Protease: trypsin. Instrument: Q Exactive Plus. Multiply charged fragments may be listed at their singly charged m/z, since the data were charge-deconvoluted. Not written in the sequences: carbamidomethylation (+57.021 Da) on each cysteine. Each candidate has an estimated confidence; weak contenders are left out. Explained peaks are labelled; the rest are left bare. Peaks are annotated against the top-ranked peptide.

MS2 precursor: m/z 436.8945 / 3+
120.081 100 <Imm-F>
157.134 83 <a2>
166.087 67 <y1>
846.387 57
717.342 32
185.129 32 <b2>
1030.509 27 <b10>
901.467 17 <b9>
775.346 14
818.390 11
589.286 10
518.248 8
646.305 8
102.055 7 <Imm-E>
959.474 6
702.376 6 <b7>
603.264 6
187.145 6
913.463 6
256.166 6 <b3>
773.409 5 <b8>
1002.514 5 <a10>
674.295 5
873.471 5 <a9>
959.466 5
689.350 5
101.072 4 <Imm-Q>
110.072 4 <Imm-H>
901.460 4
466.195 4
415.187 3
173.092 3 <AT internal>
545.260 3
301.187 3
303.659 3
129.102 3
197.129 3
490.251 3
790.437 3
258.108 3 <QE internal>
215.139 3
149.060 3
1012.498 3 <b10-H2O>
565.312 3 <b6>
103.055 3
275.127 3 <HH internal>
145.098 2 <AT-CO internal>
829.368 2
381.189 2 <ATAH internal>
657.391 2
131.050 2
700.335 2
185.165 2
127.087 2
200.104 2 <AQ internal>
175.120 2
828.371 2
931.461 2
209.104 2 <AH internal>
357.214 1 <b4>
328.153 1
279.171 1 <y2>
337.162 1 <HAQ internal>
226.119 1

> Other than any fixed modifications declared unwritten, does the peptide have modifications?
None.

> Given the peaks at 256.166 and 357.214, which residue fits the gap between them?
The gap is 101.048, which matches threonine (T), residue mass 101.048.

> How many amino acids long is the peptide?
Its length is 12 residues.

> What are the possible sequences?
{"AIATAHHAQEIF": "99%"}

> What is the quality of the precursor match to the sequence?
Compared with the calculated m/z (436.8947), the error amounts to -0.4 ppm.